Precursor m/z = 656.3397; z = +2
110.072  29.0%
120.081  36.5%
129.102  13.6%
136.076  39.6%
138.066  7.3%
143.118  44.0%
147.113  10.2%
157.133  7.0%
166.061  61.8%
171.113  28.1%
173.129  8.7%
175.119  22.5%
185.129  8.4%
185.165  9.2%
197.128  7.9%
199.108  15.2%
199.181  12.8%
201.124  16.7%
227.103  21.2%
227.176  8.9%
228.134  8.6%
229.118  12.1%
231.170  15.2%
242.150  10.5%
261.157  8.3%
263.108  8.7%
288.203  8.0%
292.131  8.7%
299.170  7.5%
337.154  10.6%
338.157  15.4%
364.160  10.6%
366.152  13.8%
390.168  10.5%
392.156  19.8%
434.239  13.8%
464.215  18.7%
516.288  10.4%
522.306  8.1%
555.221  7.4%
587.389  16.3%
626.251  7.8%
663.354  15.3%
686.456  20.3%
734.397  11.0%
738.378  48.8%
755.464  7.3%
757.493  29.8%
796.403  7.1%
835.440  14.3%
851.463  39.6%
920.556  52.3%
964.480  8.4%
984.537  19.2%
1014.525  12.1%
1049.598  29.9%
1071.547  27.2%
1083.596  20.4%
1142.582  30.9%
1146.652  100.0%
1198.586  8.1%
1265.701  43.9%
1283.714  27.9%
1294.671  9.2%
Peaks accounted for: 175.119 y1 +R; 516.288 y5; 663.354 y6 +F; 734.397 y7 +A; 835.440 y8 +T; 964.480 y9 +E; 1198.586 y11 +SF; 201.124 b2 +LS; 796.403 b7; 173.129 a2; 120.081 imm F
Rank 1: LSFETAFGLNGR
Certainty: 0.90
Next best: none
Mods: none
Chemical formula: C59H90N16O18
Mass error: +2.2 ppm
Bond coverage: 8 of 11
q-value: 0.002

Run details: Material from Arabidopsis thaliana was analysed. The sample: strain: Col-0; material: root; treatment: biotin 150 µM, 1 h; extract: streptavidin pull-down of biotinylated proteins. Cleavage enzyme: trypsin. Run on Q Exactive HF. Fragments with a clear isotope pattern were recalculated as singly charged ions.